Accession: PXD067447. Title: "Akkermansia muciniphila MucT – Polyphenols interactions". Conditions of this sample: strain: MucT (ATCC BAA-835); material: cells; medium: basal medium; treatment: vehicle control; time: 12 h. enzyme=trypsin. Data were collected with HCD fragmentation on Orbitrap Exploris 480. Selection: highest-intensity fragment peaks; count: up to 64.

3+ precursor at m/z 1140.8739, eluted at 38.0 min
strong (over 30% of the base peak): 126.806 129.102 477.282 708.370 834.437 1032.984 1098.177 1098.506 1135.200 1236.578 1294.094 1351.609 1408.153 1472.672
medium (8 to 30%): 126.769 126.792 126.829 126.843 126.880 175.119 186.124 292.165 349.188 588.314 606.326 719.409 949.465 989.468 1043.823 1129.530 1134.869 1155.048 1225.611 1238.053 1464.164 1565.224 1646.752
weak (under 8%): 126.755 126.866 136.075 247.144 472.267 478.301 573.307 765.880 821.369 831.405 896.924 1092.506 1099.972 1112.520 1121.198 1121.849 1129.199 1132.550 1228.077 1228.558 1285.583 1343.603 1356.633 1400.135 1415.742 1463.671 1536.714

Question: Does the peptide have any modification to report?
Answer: No modifications to list.

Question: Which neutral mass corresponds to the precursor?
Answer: Evaluating 3 × (m/z − 1.00728) gives 3419.600 Da.

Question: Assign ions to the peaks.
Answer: 175.12 is y1 | 472.27 is y7(2+) | 573.31 is y9(2+) | 1415.74 is y12 | 708.37 is y12(2+) | 765.88 is y13(2+) | 831.41 is y14(2+) | 896.92 is y15(2+) | 989.47 is y17(2+) | 1032.98 is y18(2+) | 1098.51 is y19(2+) | 1155.05 is y20(2+) | 1236.58 is y21(2+) | 1294.09 is y22(2+) | 1351.61 is y23(2+) | 1408.15 is y24(2+) | 1472.67 is y25(2+) | 1536.71 is y26(2+) | 1565.22 is y27(2+) | 1043.82 is y27(3+) | 1646.75 is y28(2+) | 1098.18 is y28(3+) | 292.17 is b2 | 349.19 is b3 | 477.28 is b4 | 606.33 is b5 | 719.41 is b6 | 834.44 is b7 | 949.47 is b8 | 1112.52 is b9 | 1225.61 is b10 | 1343.60 is b24(2+) | 1400.14 is b25(2+) | 1228.08 is y21-NH3(2+) | 1285.58 is y22-NH3(2+) | 1463.67 is y25-H2O(2+) | 1464.16 is y25-NH3(2+) | 588.31 is b5-H2O | 1134.87 is prec-H2O(3+) | 1135.20 is prec-NH3(3+) | 186.12 is internal-GK | 136.08 is Imm-Y

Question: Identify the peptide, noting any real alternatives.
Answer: KYGKELDDYLMSGQMMDAAQAMHALYRQR (prob. 0.99)